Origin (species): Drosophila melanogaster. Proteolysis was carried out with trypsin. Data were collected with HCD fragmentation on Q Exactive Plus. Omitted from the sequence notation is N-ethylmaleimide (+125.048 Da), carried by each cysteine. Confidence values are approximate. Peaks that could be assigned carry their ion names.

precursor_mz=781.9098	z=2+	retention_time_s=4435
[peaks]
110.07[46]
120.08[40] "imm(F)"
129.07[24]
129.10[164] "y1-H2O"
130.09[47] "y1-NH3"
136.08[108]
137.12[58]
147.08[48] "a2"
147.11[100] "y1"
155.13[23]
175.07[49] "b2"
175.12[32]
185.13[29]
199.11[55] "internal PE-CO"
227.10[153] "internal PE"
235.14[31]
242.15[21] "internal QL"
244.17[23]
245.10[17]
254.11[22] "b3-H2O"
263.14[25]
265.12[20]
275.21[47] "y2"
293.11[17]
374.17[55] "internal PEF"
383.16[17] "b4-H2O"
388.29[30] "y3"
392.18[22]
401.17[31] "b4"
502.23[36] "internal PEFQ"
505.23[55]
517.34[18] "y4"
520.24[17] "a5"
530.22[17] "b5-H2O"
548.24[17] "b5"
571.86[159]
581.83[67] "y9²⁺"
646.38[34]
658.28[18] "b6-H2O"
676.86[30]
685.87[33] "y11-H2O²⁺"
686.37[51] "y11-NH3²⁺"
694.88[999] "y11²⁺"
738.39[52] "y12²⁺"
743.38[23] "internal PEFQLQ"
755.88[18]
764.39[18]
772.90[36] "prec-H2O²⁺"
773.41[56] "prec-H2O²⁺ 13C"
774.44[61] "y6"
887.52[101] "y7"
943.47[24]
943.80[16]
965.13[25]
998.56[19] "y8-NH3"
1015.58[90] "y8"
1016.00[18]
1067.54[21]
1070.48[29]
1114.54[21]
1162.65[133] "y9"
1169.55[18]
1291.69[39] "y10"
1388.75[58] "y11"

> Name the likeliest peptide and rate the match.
{"SSPEFQLQEELKK": "firm, 99%"}

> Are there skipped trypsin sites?
1, after K12.

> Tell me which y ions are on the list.
y1, y2, y3, y4, y6, y7, y8, y9, y10, y11 and y12.